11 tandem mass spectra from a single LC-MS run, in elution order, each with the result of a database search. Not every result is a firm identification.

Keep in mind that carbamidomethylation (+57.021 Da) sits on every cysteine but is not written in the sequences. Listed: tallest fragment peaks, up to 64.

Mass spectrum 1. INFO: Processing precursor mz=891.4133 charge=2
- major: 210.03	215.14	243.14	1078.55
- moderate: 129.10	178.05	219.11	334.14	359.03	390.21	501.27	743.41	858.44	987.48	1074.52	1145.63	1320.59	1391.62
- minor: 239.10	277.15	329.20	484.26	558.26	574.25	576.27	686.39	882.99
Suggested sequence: IEFADMSEDGGKPSLNA with an M+1 precursor
Posterior probability: 0.90
Runners-up: none found
Modified residues: none
Elemental formula: C75H117N19O29S
Monoisotopic mass: 1779.7985 Da
Ions assigned: 243.14 is b2 | 215.14 is a2 | 1074.52 is y11 | 501.27 is y5 | 334.14 is int(FAD) | 390.21 is b3 | 987.48 is y10 | 743.41 is y8 | 1320.59 is y13 | 1391.62 is y14 | 858.44 is y9 | 219.11 is int(FA) | 686.39 is y7 | 558.26 is b5-18 | 576.27 is b5

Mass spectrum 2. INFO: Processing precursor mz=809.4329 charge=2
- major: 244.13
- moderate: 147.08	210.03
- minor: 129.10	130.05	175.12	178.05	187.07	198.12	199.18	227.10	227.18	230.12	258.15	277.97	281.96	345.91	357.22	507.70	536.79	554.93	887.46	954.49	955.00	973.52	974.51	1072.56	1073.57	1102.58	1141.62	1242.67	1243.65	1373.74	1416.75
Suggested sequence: LLSKWDTEVSTLPQ with an M+1 precursor
Posterior probability: 0.90
Runners-up: none found
Modified residues: none
Elemental formula: C73H117N17O24
Monoisotopic mass: 1615.8457 Da
Ions assigned: 244.13 is y2 | 147.08 is y1 | 973.52 is b8 | 1373.74 is b12 | 227.10 is y2-17 | 1072.56 is b9 | 1243.65 is b11-17 | 1242.67 is b11-18 | 130.05 is y1-17 | 357.22 is y3 | 199.18 is a2 | 227.18 is b2 | 1141.62 is b10-18 | 536.79 is b9(2+)

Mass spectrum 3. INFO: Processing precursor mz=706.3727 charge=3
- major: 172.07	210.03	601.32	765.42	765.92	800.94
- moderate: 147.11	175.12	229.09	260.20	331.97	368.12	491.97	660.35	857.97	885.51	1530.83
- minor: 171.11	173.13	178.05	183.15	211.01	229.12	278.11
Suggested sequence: NGGSSLAPLGTFEGKVPDEIK with an M+1 precursor
Posterior probability: 0.90
Runners-up: none found
Modified residues: none
Elemental formula: C93H150N24O32
Monoisotopic mass: 2115.0848 Da
Ions assigned: 765.42 is y14(2+) | 172.07 is b2 | 800.94 is y15(2+) | 601.32 is y5 | 147.11 is y1 | 660.35 is y12(2+) | 260.20 is y2 | 229.09 is b3 | 885.51 is y8 | 171.11 is int(LG)

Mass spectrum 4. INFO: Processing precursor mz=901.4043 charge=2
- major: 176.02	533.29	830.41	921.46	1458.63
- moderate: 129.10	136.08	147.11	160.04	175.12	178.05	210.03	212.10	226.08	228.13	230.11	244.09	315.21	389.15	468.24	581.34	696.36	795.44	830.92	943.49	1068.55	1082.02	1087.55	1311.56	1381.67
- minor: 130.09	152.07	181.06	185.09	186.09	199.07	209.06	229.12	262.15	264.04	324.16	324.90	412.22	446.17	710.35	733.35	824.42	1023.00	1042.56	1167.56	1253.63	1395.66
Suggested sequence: ASAIFDCDPQYPFNR with an M+1 precursor
Posterior probability: 0.99
Runners-up: none found
Modified residues: only the fixed ones
Elemental formula: C80H113N21O25S
Monoisotopic mass: 1799.7937 Da
Ions assigned: 533.29 is y4 | 921.46 is y7 | 1458.63 is y11 | 212.10 is b3-18 | 696.36 is y5 | 136.08 is Y immonium | 230.11 is b3 | 1311.56 is y10 | 175.12 is y1 | 824.42 is y6

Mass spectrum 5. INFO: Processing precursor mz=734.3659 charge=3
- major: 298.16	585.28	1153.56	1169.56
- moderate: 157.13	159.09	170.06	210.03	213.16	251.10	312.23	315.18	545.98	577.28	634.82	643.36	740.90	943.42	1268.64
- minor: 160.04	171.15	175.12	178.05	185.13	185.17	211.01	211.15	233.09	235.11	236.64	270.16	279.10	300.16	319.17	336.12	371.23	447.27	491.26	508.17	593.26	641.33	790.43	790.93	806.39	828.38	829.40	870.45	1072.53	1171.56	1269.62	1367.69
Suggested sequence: DYGDGIVLVVPSDHEISTQR with an M+1 precursor
Posterior probability: 0.99
Runners-up: none found
Modified residues: none
Elemental formula: C95H150N26O34
Monoisotopic mass: 2199.0808 Da
Ions assigned: 1169.56 is y10 | 585.28 is y10(2+) | 251.10 is a2 | 1268.64 is y11 | 634.82 is y11(2+) | 312.23 is int(VLV) | 740.90 is y13(2+) | 279.10 is b2 | 508.17 is b5 | 175.12 is y1 | 870.45 is y7 | 790.93 is y14(2+) M+1 | 1367.69 is y12 | 790.43 is y14(2+) | 1072.53 is y9 | 491.26 is y4 | 336.12 is b3

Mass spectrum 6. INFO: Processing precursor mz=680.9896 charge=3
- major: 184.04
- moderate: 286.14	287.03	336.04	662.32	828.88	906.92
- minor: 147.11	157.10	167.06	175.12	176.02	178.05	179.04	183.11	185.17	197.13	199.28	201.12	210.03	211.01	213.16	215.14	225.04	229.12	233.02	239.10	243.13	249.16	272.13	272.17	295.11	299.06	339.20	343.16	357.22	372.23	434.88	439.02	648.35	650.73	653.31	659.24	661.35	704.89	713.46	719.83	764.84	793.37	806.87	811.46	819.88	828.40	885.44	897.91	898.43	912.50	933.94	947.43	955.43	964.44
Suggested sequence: IDGVAFDGGTGGDQPLVLGSK + a calcium ion in place of two protons (+37.947 Da) (site open)
Posterior probability: 0.40
Runners-up: none found
Ions assigned: 828.88 is y17(2+) | 906.92 is y19(2+) | 662.32 is y14(2+) | 286.14 is b3 | 964.44 is y20(2+) | 819.88 is y17-18(2+) | 955.43 is y20-18(2+) | 229.12 is b2 | 793.37 is y16(2+) | 201.12 is a2 | 719.83 is y15(2+) | 339.20 is int(QPL) | 898.43 is y19-17(2+) | 147.11 is y1 | 713.46 is y7 | 897.91 is y19-18(2+) | 653.31 is y14-18(2+) | 343.16 is int(DGVA) | 272.13 is int(DGV) | 357.22 is int(VLGS)

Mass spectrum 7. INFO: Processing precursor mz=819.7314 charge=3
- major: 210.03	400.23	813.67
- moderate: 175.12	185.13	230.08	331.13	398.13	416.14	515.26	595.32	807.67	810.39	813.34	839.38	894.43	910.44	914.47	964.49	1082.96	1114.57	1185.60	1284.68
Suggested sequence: DAGGDLTEGDIQVASLHYVDPQR with an M+1 precursor
Posterior probability: 0.90
Runners-up: none found
Modified residues: none
Elemental formula: C104H162N30O39
Monoisotopic mass: 2455.1615 Da
Ions assigned: 400.23 is y3 | 1114.57 is y9 | 1185.60 is y10 | 1284.68 is y11 | 515.26 is y4 | 416.14 is b5 | 964.49 is y17(2+) | 175.12 is y1 | 398.13 is b5-18 | 230.08 is int(GGD)

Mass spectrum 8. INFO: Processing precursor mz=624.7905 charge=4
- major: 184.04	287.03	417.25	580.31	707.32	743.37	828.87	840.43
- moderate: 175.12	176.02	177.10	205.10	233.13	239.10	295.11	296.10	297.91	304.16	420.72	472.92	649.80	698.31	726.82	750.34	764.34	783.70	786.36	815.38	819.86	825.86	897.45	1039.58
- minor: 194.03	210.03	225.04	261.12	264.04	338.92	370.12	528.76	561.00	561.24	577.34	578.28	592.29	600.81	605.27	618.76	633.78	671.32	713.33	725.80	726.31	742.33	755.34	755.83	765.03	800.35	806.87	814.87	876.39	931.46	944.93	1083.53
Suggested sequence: FGPTTQLTSIVDDWGPYYIER with a calcium ion in place of two protons (+37.947 Da); the site is not settled
Posterior probability: 0.90
Runners-up: none found
Ions assigned: 580.31 is y4 | 743.37 is y5 | 840.43 is y6 | 417.25 is y3 | 175.12 is y1 | 420.72 is y6(2+) | 897.45 is y7 | 304.16 is y2 | 177.10 is a2 | 205.10 is b2 | 825.86 is y13(2+) | 876.39 is y14(2+) | 1083.53 is y8 | 726.31 is y11(2+) M+1 | 618.76 is y9(2+) | 725.80 is y11(2+)

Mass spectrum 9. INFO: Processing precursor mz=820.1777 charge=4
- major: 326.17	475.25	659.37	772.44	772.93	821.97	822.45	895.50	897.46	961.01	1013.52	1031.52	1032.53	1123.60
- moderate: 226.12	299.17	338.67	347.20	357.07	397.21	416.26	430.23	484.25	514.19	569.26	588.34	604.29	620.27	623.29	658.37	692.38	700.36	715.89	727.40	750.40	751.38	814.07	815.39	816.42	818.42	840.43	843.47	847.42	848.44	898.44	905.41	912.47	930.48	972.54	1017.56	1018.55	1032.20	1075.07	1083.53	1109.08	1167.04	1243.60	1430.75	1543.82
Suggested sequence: ALGGIKDMGSTPDLMFVIDTNKEAIAIQEAK with an M+1 precursor
Posterior probability: 0.99
Runners-up: none found
Modified residues: none
Elemental formula: C143H238N36O47S2
Monoisotopic mass: 3275.6782 Da
Ions assigned: 895.50 is y16(2+) | 1032.53 is b11 M+1 | 961.01 is y17(2+) | 821.97 is y15(2+) | 1123.60 is y20(2+) | 1031.52 is b11 | 659.37 is y6 | 1013.52 is b11-18 | 326.17 is int(PDL) | 475.25 is y4 | 930.48 is b10 | 588.34 is y5 | 1075.07 is y19(2+) | 1017.56 is y18(2+) | 1243.60 is b13 | 972.54 is y9 | 1543.82 is y14 | 1430.75 is y13 | 715.89 is y13(2+) | 912.47 is b10-18 | 299.17 is b4 | 658.37 is y12(2+) | 347.20 is y3

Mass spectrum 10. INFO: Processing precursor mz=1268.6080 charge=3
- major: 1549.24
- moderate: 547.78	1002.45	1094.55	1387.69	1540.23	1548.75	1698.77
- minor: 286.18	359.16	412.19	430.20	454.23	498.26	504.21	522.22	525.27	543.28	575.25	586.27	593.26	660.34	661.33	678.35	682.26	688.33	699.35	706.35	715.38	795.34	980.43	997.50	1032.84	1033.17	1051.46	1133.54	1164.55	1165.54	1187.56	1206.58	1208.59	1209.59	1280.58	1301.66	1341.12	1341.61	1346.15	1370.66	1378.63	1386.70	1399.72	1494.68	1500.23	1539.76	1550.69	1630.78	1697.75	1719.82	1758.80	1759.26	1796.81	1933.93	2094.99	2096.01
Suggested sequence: IATEGAYPPYNNLTSDGKLVGFDVDIANALCDEMK with an M+2 precursor
Posterior probability: 0.70
Runners-up: IATEGAYPPYN(deam)NLTSDGKLVGFDVDIANALCDEMK with an M+1 precursor (0.10); IATEGAYPPYNN(deam)LTSDGKLVGFDVDIANALCDEMK with an M+1 precursor (0.10)
Ions assigned (first sequence): 1549.24 is y28(2+) M+1 | 1548.75 is y28(2+) | 1540.23 is y28-17(2+) | 1387.69 is b13-18 M+1 | 688.33 is b7-18 | 525.27 is b6-18 | 1378.63 is y12 | 1051.46 is y9 | 1697.75 is y15 | 543.28 is b6 | 706.35 is b7 | 2094.99 is y19 | 359.16 is int(ATEG) | 1758.80 is y32(2+) | 980.43 is y8 | 1500.23 is y27(2+) | 682.26 is y5 | 699.35 is int(PPYNNL) | 1164.55 is y10 | 522.22 is y4 | 1539.76 is y28-18(2+) | 1796.81 is y16 | 454.23 is b5-18 | 1386.70 is b13-18 | 678.35 is a7 | 504.21 is y4-18 | 795.34 is y6 | 286.18 is b3 | 586.27 is int(PPYNN)

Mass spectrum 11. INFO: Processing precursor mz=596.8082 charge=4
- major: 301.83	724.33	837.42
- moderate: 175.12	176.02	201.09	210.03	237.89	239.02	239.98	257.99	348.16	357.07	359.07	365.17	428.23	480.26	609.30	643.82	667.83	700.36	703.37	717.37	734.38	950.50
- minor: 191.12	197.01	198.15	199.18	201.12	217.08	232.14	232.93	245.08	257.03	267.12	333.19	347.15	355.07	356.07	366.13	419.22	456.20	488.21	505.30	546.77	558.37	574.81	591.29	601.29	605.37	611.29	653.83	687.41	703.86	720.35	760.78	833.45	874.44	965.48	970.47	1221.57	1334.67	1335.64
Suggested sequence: DKDYIVKDDEIVIIDEFTGR with an M+1 precursor
Posterior probability: 0.99
Runners-up: none found
Modified residues: none
Elemental formula: C106H167N25O37
Monoisotopic mass: 2382.1955 Da
Ions assigned: 724.33 is y6 | 837.42 is y7 | 480.26 is y4 | 734.38 is b6 | 609.30 is y5 | 717.37 is b12(2+) | 667.83 is b11(2+) | 950.50 is y8 | 175.12 is y1 | 232.14 is y2 | 1334.67 is b11 | 1221.57 is b10 | 333.19 is y3 | 703.86 is y12(2+) | 546.77 is b9(2+) | 591.29 is y5-18 | 611.29 is b10(2+)

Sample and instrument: Digestion: trypsin. Mass spectrometer used: Q Exactive.